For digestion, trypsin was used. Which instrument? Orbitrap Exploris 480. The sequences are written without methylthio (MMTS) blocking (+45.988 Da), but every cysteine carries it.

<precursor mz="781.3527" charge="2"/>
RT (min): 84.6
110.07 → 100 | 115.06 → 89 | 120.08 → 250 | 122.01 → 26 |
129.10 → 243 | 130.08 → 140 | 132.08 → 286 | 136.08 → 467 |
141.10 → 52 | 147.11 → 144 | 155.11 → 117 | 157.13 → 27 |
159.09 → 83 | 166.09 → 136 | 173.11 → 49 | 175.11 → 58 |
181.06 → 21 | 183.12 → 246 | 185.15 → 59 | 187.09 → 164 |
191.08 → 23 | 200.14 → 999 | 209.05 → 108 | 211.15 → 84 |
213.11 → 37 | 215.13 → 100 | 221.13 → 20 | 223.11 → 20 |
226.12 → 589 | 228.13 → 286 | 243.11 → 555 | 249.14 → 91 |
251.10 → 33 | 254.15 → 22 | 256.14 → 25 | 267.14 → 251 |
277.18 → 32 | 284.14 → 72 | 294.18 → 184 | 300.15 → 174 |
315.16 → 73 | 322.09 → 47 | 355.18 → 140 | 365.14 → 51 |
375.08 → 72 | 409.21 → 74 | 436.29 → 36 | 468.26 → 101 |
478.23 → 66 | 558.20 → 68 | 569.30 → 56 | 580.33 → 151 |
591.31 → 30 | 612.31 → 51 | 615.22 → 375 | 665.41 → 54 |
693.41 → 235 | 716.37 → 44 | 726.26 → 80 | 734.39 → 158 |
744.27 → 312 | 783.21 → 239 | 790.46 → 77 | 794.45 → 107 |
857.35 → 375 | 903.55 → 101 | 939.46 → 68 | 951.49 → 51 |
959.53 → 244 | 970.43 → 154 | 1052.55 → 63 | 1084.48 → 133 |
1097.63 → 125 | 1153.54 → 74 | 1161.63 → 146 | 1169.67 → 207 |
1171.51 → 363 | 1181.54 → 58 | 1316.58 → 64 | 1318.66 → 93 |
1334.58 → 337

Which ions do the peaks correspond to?
y1 = 147.11; y2 = 294.18; y3 = 409.21; y4 = 558.20; y5 = 615.22; y6 = 744.27; y7 = 857.35; y8 = 970.43; y9 = 1084.48; y10 = 1171.51; y11 = 1334.58; b2 = 228.13; b4 = 478.23; y6-H2O = 726.26; y11-H2O = 1316.58; a2 = 200.14; internal YS-CO = 223.11; internal YS = 251.10; internal YSN = 365.14; immonium F = 120.08; immonium Y = 136.08

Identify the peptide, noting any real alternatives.
NLYSNLLEGCDFK, 0.99

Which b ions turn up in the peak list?
b2 and b4.

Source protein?
Multiple inositol polyphosphate phosphatase 1 (EOD39_6346, A0A444UAH8, Acipenser ruthenus), residues 471 to 483; number of other genes with the same peptide: 2.